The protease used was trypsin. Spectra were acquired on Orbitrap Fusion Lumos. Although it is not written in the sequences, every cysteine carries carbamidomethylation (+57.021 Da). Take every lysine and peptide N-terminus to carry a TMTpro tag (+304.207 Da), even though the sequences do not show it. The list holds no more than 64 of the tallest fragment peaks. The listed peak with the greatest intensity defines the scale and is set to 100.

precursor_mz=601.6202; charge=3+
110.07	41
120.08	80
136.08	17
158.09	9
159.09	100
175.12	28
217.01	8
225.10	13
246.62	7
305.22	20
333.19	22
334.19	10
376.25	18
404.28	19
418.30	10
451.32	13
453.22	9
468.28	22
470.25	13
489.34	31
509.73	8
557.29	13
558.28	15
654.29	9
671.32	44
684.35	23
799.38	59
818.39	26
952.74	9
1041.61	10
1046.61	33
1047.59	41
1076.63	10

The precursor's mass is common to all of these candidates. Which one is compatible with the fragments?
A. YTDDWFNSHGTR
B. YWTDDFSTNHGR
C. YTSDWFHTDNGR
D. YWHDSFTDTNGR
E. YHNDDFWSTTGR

It's A: YTDDWFNSHGTR. Matched b and y ions per candidate: 9 for A, 4 for B, 2 for C, 2 for D and 3 for E.

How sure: 99%
Peaks accounted for:
110.07 immonium H
120.08 immonium F
136.08 immonium Y
158.09 y1-NH3
159.09 immonium W
175.12 y1
225.10 int. SH
305.22 whole tag
333.19 y3
453.22 y4-NH3
468.28 b1
470.25 y4
557.29 y5
654.29 y6-NH3
671.32 y6
684.35 b3
799.38 b4
818.39 y7